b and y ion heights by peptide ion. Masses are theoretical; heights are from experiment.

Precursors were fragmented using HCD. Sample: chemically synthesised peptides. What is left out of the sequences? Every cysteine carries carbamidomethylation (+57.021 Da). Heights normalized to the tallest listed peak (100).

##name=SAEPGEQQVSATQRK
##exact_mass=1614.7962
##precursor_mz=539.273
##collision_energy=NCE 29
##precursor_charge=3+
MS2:
147.113:0.5 <y1>;
159.076:19.4 <b2>;
266.664:0.3 <y4^2>;
288.119:6.2 <b3>;
302.182:0.3 <y5^2>;
303.214:0.5 <y2>;
345.698:1.4 <y6^2>;
395.233:1.0 <y7^2>;
431.272:0.8 <y3>;
459.262:1.7 <y8^2>;
523.291:4.9 <y9^2>;
532.320:1.3 <y4>;
587.812:1.6 <y10^2>;
603.357:1.7 <y5>;
616.323:10.4 <y11^2>;
664.849:100.0 <y12^2>;
690.389:6.8 <y6>;
729.371:7.9 <y13^2>;
764.889:0.7 <y14^2>;
789.458:3.1 <y7>;
827.353:0.4 <b8>;
917.516:1.7 <y8>;
1045.575:1.0 <y9>
//

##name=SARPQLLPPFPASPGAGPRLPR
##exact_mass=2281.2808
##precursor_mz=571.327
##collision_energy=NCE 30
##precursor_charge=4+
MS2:
158.092:0.6 <b3^2>;
159.076:1.4 <b2>;
175.119:2.8 <y1>;
270.648:1.9 <b5^2>;
272.172:0.5 <y2>;
315.178:1.9 <b3>;
327.190:4.4 <b6^2>;
383.732:8.7 <b7^2>;
383.738:8.7 <y7^2>;
392.560:14.1 <y12^3>;
432.259:10.7 <b8^2>;
441.582:1.2 <y13^3>;
460.775:3.3 <y9^2>;
473.933:2.6 <y14^3>;
480.785:6.0 <b9^2>;
504.291:7.0 <y10^2>;
506.284:100.0 <y15^3>;
539.809:7.9 <y11^2>;
540.289:8.9 <b5>;
554.319:2.2 <b10^2>;
588.336:77.8 <y12^2>;
653.373:18.8 <b6>;
661.870:10.6 <y13^2>;
710.396:34.4 <y14^2>;
758.917:27.2 <b15^2>;
758.923:27.2 <y15^2>;
766.457:44.6 <b7>;
766.468:44.6 <y7>;
1107.631:3.3 <b10>
//

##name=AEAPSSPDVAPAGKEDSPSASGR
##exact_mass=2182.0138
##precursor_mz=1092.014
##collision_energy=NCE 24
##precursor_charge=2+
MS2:
201.087:4.6 <b2>;
232.140:2.7 <y2>;
272.124:7.6 <b3>;
319.172:3.4 <y3>;
456.209:3.0 <b5>;
543.241:12.2 <b6>;
574.294:14.1 <y6>;
661.326:66.8 <y7>;
714.857:3.9 <y15^2>;
755.321:15.5 <b8>;
776.353:8.4 <y8>;
820.897:30.3 <y17^2>;
854.389:23.7 <b9>;
864.413:10.7 <y18^2>;
905.396:8.9 <y9>;
925.426:33.7 <b10>;
956.456:100.0 <y20^2>;
991.974:83.9 <y21^2>;
1090.512:9.0 <y11>;
1161.549:4.7 <y12>;
1258.602:75.0 <y13>;
1329.639:32.4 <y14>;
1407.675:4.3 <b15>;
1428.708:20.4 <y15>;
1522.702:30.3 <b16>;
1543.735:4.6 <y16>;
1609.734:2.7 <b17>;
1640.787:25.2 <y17>
//

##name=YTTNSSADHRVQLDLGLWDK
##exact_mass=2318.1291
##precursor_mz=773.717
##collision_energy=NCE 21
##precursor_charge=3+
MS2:
147.113:17.3 <y1>;
265.118:45.7 <b2>;
737.358:15.0 <b13^2>;
740.407:70.2 <y12^2>;
794.871:35.6 <b14^2>;
797.920:13.5 <y13^2>;
833.439:26.5 <y14^2>;
840.337:23.4 <b8>;
846.436:12.3 <y7>;
851.413:16.3 <b15^2>;
876.955:27.6 <y15^2>;
920.471:38.5 <y16^2>;
936.466:31.0 <b17^2>;
977.492:51.4 <y17^2>;
1028.016:100.0 <y18^2>;
1029.506:27.7 <b18^2>;
1087.019:23.6 <b19^2>
//

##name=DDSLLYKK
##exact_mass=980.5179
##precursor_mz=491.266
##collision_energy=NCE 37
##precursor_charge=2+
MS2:
147.113:35.9 <y1>;
231.061:100.0 <b2>;
275.208:72.5 <y2>;
276.181:1.4 <y4^2>;
318.093:52.4 <b3>;
332.723:4.1 <y5^2>;
376.239:8.1 <y6^2>;
431.177:10.2 <b4>;
433.753:5.5 <y7^2>;
438.271:64.6 <y3>;
544.261:2.4 <b5>;
551.355:78.0 <y4>;
664.439:28.6 <y5>;
751.471:38.8 <y6>;
866.498:3.9 <y7>
//

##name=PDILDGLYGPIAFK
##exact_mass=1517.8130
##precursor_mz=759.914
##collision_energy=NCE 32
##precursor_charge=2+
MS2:
147.113:24.7 <y1>;
213.087:100.0 <b2>;
294.181:11.6 <y2>;
326.171:66.2 <b3>;
365.218:11.7 <y3>;
439.255:8.8 <b4>;
554.282:28.5 <b5>;
575.355:14.0 <y5>;
611.304:6.8 <b6>;
632.377:31.5 <y6>;
795.440:27.3 <y7>;
908.524:6.0 <y8>;
965.545:30.6 <y9>;
1080.572:37.9 <y10>;
1193.656:21.8 <y11>;
1306.741:11.4 <y12>;
1421.767:6.1 <y13>
//

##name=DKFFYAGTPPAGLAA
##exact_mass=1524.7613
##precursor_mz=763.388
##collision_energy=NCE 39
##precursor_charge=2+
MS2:
161.092:67.7 <y2>;
244.129:20.5 <b2>;
274.176:1.4 <y3>;
331.198:1.2 <y4>;
391.198:23.2 <b3>;
499.287:18.3 <y6>;
538.266:13.1 <b4>;
596.340:100.0 <y7>;
701.329:8.5 <b5>;
772.366:7.3 <b6>;
829.388:6.7 <b7>;
930.436:17.5 <b8>;
1027.488:3.4 <b9>;
1252.600:6.8 <b12>
//

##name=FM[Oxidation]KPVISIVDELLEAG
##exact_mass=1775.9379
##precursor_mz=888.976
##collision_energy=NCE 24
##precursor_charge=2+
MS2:
147.076:21.3 <y2>;
276.119:57.3 <y3>;
295.111:65.6 <b2>;
389.203:47.7 <y4>;
423.206:39.9 <b3>;
466.767:5.8 <b8^2>;
502.287:15.0 <y5>;
516.302:10.8 <b9^2>;
573.815:26.3 <b10^2>;
619.327:33.3 <b5>;
631.330:13.3 <y6>;
638.336:100.0 <b11^2>;
694.878:53.5 <b12^2>;
732.411:80.3 <b6>;
751.420:20.7 <b13^2>;
815.942:11.6 <b14^2>;
819.443:20.8 <b7>;
932.527:24.5 <b8>;
1031.596:21.3 <b9>;
1045.541:7.9 <y10>;
1146.623:5.9 <b10>;
1275.665:25.4 <b11>;
1388.749:16.5 <b12>;
1501.833:8.9 <b13>
//

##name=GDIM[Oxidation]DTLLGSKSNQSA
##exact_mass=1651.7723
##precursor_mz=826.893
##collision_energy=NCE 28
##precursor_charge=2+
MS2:
177.087:9.4 <y2>;
286.140:33.1 <b3>;
305.146:4.4 <y3>;
419.188:3.5 <y4>;
433.175:21.0 <b4>;
506.221:7.2 <y5>;
548.202:8.7 <b5>;
634.315:17.2 <y6>;
649.250:18.0 <b6>;
721.348:19.9 <y7>;
738.854:4.4 <b14^2>;
762.334:26.3 <b7>;
778.369:100.0 <y8>;
875.418:14.4 <b8>;
891.453:60.4 <y9>;
1004.537:23.7 <y10>;
1105.585:13.7 <y11>;
1220.612:18.1 <y12>;
1348.641:4.0 <b13>;
1367.647:4.2 <y13>
//

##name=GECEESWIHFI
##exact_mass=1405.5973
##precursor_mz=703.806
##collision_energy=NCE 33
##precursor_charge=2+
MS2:
132.102:1.8 <y1>;
187.071:34.0 <b2>;
279.170:21.7 <y2>;
347.102:21.7 <b3>;
416.229:100.0 <y3>;
466.237:2.2 <y7^2>;
476.145:2.7 <b4>;
529.313:16.4 <y4>;
610.774:4.3 <y9^2>;
692.219:2.4 <b6>;
715.393:12.2 <y5>;
802.425:25.0 <y6>;
931.467:21.8 <y7>;
1060.510:12.2 <y8>;
1220.541:8.7 <y9>
//